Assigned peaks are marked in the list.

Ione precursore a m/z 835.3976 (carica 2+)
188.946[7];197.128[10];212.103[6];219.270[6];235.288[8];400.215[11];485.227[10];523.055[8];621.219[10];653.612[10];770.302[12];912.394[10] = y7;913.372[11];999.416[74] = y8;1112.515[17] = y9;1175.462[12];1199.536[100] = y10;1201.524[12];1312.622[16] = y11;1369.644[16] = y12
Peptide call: AGATGISISFC[Carbamidomethyl]TAEER (strong)
Error: +1.7 ppm | Matched intensity: 64% | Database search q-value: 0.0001 | From protein: DEAD-box ATP-dependent RNA helicase RhpA (rhlE, Q6MR64) | Residues: 341-356 | Measured neutral mass: 1668.781 Da | Residues the ladder does not order: A1-T4, F10-R16

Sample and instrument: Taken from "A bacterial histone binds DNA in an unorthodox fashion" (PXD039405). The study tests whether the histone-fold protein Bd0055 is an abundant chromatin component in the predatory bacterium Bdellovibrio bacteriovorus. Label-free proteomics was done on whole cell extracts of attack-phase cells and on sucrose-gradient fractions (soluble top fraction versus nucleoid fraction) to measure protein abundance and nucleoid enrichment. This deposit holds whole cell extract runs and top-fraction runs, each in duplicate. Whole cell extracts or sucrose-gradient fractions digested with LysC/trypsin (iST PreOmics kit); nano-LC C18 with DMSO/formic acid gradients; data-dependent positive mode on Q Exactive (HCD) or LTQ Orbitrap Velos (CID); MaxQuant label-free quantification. Recorded for this sample: organism: Bdellovibrio bacteriovorus; material: cells; extract: whole cell extract; method: Q Exactive, HCD, 120 min gradient. Proteolysis: trypsin. Fragmentation type: HCD.